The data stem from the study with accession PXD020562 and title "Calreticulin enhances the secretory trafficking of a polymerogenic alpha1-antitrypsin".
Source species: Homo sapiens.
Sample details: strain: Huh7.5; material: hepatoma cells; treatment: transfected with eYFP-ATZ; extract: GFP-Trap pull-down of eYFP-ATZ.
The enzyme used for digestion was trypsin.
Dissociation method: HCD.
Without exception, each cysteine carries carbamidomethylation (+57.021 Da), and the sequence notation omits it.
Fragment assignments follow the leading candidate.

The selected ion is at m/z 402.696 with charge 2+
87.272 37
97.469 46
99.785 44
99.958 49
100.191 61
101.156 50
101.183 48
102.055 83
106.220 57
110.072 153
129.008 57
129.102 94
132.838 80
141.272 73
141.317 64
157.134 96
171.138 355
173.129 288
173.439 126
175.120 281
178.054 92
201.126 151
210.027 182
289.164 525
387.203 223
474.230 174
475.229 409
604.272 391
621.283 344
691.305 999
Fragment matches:
mz,ion
175.120,y1 +R
289.164,y2 +N
475.229,y4 +AD
604.272,y5 +E
691.305,y6 +S
201.126,b2 +LS
173.129,a2
102.055,E immonium
Leading candidate: LSEADNR (high, 99%)
Elemental formula: C31H53N11O14
Backbone bonds with an ion: 5 of 6
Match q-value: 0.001
Protein: Translocon-associated protein subunit gamma (SSR3, Q9UNL2)
Protein positions: 104-110
Species: Homo sapiens
Neutral mass: 803.377 Da